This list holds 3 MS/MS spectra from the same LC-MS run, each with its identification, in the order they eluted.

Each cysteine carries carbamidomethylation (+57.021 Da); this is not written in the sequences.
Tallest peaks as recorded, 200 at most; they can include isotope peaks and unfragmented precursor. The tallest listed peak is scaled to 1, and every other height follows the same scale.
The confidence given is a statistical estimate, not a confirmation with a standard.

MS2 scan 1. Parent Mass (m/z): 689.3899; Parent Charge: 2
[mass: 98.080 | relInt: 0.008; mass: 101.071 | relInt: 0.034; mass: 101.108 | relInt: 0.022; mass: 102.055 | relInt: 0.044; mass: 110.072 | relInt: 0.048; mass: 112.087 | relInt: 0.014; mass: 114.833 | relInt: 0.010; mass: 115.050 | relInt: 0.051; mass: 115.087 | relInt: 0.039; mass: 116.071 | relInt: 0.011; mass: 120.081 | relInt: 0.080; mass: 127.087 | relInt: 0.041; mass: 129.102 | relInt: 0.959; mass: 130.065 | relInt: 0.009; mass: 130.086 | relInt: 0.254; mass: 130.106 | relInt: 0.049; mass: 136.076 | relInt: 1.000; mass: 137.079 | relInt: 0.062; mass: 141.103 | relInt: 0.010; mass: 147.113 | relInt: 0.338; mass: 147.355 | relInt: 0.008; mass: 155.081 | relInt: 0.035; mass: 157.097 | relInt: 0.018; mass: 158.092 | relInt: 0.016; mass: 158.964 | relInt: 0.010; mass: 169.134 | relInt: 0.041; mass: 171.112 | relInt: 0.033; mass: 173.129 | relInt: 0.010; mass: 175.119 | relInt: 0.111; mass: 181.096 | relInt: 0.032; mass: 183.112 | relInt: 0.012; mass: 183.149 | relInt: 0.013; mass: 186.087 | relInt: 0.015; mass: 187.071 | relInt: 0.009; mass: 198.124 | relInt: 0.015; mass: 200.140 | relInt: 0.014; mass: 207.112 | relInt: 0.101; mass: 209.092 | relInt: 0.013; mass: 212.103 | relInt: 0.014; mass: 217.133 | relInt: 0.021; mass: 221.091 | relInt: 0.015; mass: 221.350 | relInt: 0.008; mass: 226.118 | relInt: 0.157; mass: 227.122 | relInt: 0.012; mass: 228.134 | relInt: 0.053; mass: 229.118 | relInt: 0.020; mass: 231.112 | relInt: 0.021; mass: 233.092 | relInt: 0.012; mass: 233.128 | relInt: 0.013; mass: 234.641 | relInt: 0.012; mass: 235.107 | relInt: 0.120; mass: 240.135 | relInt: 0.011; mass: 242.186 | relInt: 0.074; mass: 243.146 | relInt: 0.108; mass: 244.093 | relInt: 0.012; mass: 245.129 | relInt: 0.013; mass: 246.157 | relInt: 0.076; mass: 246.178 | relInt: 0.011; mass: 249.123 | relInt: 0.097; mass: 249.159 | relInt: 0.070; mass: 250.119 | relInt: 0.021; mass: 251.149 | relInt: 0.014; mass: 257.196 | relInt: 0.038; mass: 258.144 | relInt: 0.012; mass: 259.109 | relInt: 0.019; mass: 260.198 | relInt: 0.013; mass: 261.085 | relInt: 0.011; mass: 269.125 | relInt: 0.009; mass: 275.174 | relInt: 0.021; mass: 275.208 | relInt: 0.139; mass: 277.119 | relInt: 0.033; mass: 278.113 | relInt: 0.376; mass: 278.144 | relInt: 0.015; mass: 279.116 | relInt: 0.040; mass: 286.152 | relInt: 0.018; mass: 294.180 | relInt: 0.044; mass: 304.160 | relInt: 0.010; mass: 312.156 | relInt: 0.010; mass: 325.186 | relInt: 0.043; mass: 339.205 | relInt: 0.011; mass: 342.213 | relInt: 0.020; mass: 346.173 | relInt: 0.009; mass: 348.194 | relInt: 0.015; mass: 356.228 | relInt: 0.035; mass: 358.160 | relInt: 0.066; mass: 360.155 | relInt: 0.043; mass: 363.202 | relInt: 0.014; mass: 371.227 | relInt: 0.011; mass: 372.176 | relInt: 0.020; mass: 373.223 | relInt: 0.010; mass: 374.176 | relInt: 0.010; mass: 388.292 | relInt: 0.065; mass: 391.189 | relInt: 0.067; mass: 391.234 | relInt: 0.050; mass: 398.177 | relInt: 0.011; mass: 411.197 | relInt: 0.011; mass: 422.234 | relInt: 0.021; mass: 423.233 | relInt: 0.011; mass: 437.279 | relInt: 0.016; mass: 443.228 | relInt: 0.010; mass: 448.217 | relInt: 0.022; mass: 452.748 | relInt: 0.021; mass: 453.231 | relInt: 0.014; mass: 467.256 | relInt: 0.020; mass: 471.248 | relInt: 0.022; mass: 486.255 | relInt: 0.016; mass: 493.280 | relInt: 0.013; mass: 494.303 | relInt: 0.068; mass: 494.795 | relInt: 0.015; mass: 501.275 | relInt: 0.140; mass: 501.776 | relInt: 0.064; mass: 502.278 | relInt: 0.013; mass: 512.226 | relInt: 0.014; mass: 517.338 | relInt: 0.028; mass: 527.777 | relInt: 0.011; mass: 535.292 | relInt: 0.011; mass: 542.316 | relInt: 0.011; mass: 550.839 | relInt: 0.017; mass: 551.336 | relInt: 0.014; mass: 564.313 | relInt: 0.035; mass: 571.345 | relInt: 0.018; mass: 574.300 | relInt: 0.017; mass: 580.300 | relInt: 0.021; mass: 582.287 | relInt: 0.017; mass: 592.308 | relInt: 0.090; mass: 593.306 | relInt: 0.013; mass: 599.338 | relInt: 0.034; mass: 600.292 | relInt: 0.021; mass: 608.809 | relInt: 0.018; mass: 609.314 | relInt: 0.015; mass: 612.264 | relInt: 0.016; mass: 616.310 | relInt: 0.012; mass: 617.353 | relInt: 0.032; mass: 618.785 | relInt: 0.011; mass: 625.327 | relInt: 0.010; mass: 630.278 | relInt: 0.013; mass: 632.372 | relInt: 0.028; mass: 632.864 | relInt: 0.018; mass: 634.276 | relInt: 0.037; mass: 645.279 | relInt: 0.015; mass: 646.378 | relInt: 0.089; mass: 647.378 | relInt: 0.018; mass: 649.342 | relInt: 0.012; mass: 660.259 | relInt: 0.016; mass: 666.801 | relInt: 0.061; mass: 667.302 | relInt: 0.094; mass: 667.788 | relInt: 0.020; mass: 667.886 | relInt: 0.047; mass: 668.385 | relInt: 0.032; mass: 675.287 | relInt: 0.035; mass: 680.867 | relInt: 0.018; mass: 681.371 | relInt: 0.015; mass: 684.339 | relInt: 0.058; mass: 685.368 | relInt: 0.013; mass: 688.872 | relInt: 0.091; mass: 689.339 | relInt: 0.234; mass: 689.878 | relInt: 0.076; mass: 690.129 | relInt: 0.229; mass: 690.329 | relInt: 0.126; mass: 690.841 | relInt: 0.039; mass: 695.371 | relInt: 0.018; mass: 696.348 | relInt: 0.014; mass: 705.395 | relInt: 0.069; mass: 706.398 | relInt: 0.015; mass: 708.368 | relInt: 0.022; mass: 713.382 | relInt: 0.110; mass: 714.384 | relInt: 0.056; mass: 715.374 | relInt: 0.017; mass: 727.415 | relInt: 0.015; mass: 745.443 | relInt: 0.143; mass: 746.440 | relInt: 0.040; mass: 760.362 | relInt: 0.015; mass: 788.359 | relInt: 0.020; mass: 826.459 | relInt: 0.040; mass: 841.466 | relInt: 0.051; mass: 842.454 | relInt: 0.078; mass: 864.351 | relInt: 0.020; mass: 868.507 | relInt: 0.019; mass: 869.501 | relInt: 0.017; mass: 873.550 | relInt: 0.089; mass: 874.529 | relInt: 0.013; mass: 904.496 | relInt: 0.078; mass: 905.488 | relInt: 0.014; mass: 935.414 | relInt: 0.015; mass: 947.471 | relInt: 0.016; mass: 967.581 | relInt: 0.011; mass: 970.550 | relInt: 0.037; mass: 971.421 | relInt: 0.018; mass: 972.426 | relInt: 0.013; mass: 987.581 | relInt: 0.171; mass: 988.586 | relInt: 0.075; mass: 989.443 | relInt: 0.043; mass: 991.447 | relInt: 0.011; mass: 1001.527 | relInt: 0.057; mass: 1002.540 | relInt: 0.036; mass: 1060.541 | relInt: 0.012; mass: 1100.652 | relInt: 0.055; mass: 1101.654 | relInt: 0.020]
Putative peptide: [+43.0058]-AYINKVEELKK - 99%
Mods: carbamylation on the N-terminus; Calculated monoisotopic mass: 1376.7664 Da; Explained intensity: 47%; Order not fixed by the main ion series: none
Assignments:
136.076: immonium Y
129.102: y1-H2O
278.113: b2
147.113: y1
130.086: y1-NH3
987.581: y8
745.443: y6
275.208: y2
873.550: y7
646.378: y5
988.586: y8 iso1
494.303: y8++
358.160: int VEE
388.292: y3
137.079: immonium Y iso1
1100.652: y9
115.050: b1
130.106: y1-H2O iso1
102.055: immonium E
279.116: b2 iso1
746.440: y6 iso1
257.196: y2-H2O
970.550: y8-NH3
356.228: int INK
632.372: y10++
517.338: y4
101.108: immonium K
471.248: int VEEL
250.119: a2
1101.654: y9 iso1
372.176: int EEL
342.213: int NKV
647.378: y5 iso1
680.867: parent-NH3++
715.374: b6-NH3
550.839: y9++
486.255: int KVEE
437.279: y7++
681.371: parent-NH3++ iso1
551.336: y9++ iso1
363.202: a3
616.310: b5-NH3
542.316: y9-NH3++
371.227: int ELK
373.223: y6++

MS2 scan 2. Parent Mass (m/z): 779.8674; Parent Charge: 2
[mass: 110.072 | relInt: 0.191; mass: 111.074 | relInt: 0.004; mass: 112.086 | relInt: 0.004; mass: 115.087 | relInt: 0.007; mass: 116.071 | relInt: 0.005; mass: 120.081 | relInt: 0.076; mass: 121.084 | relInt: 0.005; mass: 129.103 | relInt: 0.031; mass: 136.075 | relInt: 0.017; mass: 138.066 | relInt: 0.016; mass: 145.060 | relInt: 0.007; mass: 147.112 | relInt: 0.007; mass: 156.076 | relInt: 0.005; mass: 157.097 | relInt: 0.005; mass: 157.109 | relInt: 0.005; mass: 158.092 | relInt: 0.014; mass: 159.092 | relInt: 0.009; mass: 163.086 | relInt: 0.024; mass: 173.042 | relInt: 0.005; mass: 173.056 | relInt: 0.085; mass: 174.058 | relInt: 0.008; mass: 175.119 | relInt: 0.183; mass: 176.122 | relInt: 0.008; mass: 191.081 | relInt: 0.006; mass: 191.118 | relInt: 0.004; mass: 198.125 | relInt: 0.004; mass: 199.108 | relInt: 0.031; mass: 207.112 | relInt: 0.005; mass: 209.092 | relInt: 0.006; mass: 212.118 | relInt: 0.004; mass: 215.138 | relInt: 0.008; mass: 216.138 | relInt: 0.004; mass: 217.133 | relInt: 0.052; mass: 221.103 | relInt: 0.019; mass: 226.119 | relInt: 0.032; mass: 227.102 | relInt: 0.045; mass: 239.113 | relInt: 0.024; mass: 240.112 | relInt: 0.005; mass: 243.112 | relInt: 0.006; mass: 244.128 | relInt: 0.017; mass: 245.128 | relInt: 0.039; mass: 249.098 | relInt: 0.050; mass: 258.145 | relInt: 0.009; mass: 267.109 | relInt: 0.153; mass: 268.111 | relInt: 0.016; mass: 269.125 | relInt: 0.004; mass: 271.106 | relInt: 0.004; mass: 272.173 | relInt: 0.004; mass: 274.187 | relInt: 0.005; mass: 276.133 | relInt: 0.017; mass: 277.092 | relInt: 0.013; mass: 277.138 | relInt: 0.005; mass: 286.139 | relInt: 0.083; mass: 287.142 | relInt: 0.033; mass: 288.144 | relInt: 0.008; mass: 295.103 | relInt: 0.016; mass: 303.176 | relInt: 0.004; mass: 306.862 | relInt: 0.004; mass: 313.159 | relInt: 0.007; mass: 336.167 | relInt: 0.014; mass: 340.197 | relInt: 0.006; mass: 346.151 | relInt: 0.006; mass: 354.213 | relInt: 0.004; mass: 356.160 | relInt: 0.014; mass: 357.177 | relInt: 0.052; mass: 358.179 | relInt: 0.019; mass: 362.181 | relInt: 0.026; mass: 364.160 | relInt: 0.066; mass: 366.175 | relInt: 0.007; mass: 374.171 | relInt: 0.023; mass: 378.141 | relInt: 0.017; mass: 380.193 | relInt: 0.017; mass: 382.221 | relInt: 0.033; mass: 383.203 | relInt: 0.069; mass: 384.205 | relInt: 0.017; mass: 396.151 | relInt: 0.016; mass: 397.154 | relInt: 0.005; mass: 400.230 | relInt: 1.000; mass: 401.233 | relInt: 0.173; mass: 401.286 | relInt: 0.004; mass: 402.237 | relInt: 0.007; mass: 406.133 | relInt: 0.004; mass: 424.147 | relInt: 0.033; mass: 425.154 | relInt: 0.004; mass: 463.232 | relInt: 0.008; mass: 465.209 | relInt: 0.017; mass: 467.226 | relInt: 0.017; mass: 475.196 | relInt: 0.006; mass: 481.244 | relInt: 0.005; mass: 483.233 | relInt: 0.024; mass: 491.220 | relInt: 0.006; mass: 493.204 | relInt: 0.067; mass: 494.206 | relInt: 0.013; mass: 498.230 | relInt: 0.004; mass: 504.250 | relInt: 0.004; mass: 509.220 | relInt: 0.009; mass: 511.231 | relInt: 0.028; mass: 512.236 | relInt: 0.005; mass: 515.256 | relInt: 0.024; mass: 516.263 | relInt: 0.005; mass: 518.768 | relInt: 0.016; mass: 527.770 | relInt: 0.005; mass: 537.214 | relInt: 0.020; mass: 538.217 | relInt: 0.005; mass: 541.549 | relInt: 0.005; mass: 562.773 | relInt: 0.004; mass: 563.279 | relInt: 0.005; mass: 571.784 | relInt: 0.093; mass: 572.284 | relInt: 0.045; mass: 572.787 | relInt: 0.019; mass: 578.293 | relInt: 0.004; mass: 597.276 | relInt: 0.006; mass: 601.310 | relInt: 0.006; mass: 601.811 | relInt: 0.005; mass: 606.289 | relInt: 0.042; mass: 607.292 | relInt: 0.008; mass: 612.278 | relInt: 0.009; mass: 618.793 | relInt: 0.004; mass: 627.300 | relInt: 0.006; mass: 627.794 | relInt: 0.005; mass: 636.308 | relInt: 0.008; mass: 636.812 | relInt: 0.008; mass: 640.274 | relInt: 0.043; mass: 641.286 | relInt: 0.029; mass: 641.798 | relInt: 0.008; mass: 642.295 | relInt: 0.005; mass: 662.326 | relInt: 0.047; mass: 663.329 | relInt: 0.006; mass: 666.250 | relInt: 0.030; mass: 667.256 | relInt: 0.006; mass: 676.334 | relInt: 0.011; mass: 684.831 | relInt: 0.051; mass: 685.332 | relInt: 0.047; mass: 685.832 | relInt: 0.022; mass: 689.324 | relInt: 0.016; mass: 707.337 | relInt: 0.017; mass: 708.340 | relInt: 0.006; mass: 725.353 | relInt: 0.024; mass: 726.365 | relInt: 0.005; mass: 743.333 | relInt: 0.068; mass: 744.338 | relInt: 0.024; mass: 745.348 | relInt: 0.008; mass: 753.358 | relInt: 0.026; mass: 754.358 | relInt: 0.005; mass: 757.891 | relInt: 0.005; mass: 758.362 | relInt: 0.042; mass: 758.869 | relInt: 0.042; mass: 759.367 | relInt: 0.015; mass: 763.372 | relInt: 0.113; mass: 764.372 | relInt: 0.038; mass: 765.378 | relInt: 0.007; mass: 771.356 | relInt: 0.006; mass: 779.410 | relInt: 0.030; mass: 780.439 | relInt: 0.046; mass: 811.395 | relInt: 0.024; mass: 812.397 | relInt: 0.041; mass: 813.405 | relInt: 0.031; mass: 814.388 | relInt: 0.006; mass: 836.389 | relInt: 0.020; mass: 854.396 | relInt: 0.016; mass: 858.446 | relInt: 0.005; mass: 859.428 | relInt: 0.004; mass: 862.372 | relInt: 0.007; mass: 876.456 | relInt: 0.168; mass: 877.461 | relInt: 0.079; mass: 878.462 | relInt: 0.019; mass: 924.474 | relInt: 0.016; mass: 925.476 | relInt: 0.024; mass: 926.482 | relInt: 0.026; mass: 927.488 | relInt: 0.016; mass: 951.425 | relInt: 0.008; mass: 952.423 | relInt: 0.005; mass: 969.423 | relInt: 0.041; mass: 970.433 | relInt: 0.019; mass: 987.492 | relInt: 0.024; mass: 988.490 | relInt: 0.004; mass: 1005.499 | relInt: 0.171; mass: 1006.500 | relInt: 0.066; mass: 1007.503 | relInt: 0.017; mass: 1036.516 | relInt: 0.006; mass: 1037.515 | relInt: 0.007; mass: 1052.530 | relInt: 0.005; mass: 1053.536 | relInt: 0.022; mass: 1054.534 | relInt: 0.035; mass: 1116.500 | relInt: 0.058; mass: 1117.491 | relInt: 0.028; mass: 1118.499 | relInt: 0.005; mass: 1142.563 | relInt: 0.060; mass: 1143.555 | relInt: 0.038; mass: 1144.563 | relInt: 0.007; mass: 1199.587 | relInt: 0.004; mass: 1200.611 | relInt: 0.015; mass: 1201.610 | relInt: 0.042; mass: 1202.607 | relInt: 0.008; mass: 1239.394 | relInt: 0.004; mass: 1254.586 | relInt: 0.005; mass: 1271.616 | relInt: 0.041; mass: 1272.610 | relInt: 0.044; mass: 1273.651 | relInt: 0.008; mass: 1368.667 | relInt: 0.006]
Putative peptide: [+43.0058]-FPEHELTFDPQR - 99%
Mods: carbamylation on the N-terminus; Calculated monoisotopic mass: 1557.7212 Da; Explained intensity: 63%; Order not fixed by the main ion series: none
Assignments:
400.230: y3
110.072: immonium H
175.119: y1
401.233: y3 iso1
1005.499: y8
876.456: y7
267.109: int EH
763.372: y6
571.784: y9++
877.461: y7 iso1
120.081: immonium F
383.203: y3-NH3
493.204: int PEHE
1006.500: y8 iso1
364.160: int PEH
1142.563: y9
684.831: y11++
249.098: int EH-H2O
662.326: y5
685.332: y11++ iso1
572.284: y9++ iso1
227.102: int PE
606.289: int PEHEL
764.372: y6 iso1
382.221: y3-H2O
226.119: int PQ
199.108: int PE-CO
362.181: int HEL-H2O
163.086: a1
515.256: y4
239.113: int EH-CO
987.492: y8-H2O
685.832: y11++ iso2
572.787: y9++ iso2
878.462: y7 iso2
380.193: int HEL
378.141: int EHE-H2O
707.337: int PEHELT
384.205: y3-NH3 iso1
1007.503: y8 iso2
396.151: int EHE
268.111: int EH iso1
158.092: y1-NH3
494.206: int PEHE iso1
176.122: y1 iso1
215.138: int LT
636.308: y10++
607.292: int PEHEL iso1
636.812: y10++ iso1
402.237: y3 iso2
765.378: y6 iso2
663.329: y5 iso1
708.340: int PEHELT iso1
191.081: b1
771.356: parent-NH3++
346.151: int PEH-H2O
627.300: y10-H2O++
209.092: int PE-H2O
121.084: immonium F iso1
516.263: y4 iso1
1254.586: y10-NH3
481.244: int HELT
397.154: int EHE iso1
858.446: y7-H2O
157.109: y1-H2O
563.279: y9-H2O++ iso1
988.490: y8-H2O iso1
303.176: y2
111.074: immonium H iso1
562.773: y9-H2O++
859.428: y7-NH3
198.125: int PQ-CO
498.230: y4-NH3
112.086: immonium R-NH3

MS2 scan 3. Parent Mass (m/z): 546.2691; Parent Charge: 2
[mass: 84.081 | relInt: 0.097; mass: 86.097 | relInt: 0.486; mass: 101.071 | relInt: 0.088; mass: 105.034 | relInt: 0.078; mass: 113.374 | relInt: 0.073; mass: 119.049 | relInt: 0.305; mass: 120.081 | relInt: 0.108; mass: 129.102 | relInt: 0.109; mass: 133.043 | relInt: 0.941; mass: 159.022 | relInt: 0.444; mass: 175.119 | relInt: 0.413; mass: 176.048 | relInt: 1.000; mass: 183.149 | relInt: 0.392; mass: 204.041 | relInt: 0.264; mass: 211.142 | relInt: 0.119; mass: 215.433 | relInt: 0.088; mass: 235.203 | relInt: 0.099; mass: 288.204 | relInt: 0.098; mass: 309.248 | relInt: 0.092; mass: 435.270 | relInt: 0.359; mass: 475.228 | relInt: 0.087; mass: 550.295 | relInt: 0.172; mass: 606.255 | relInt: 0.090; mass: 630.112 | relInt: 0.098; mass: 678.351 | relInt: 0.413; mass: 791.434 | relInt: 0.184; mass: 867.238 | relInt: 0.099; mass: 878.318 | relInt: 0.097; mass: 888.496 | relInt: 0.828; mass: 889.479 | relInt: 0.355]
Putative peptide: [+43.0058]-CPLQDFLR - 99%
Mods: carbamylation on the N-terminus; Calculated monoisotopic mass: 1090.5230 Da; Explained intensity: 73%; Order not fixed by the main ion series: none
Assignments:
176.048: a1
133.043: immonium C(cam)
888.496: y7
86.097: immonium L/I
175.119: y1
678.351: y5
183.149: int PL-CO
435.270: y3
204.041: b1
791.434: y6
550.295: y4
211.142: int PL
120.081: immonium F
288.204: y2
101.071: immonium Q

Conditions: This one is from Homo sapiens. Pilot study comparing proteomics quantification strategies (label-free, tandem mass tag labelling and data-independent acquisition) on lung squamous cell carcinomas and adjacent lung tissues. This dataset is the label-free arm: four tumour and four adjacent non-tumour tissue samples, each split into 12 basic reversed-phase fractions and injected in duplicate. Experimental condition: material: lung tissue; clinical group: lung squamous cell carcinoma tumor; method: label-free LC-MS/MS, Q Exactive, basic reversed-phase fractionation; fraction: bRPLC fraction 12. Protease for the digest: trypsin. Dissociation method: HCD.